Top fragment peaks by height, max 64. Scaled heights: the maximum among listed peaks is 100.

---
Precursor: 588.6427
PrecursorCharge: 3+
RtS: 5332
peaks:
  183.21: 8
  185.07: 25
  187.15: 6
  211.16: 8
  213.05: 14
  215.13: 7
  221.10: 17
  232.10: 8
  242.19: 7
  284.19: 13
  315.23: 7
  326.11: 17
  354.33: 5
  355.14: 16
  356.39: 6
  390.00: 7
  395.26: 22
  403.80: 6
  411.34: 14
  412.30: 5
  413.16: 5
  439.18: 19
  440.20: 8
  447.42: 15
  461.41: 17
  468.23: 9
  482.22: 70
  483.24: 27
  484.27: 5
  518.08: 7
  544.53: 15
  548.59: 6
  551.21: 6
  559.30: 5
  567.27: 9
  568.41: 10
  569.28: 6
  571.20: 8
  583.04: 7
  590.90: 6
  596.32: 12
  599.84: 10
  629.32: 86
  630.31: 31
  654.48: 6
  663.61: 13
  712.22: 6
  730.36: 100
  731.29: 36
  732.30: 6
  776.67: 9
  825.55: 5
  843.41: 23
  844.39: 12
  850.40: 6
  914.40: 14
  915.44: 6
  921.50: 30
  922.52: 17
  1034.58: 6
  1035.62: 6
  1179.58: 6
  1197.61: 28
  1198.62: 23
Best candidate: CPLPRPWALTFSYGR [almost certain]
Molecular formula: C83H122N22O19S | Share of listed intensity explained: 66% | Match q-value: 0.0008 | Neutral mass: 1762.906 Da
Fragment assignments:
215.13: y2-17
232.10: y2
284.19: b5^2
315.23: y5^2
395.26: y3
411.34: b4
412.30: b4 isotope
461.41: b8^2
482.22: y4
483.24: y4 isotope
518.08: b9^2
559.30: b10-18^2
567.27: b5
568.41: b10^2
629.32: y5
630.31: y5 isotope
730.36: y6
731.29: y6 isotope
843.41: y7
844.39: y7 isotope
850.40: b7
914.40: y8
915.44: y8 isotope
921.50: b8
922.52: b8 isotope
1034.58: b9
1179.58: y10-18
1197.61: y10
1198.62: y10 isotope

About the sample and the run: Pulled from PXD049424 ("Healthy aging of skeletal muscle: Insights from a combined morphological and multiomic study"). Material from Homo sapiens was analysed. Sample details: material: skeletal muscle biopsy; clinical group: healthy (no neuromuscular disorder); extract: whole tissue protein lysate, tryptic digest. The protein sample was treated with trypsin for digestion. Which instrument and fragmentation? Orbitrap Fusion Lumos and HCD. Fragment masses are of low resolution, good to about 0.5 m/z.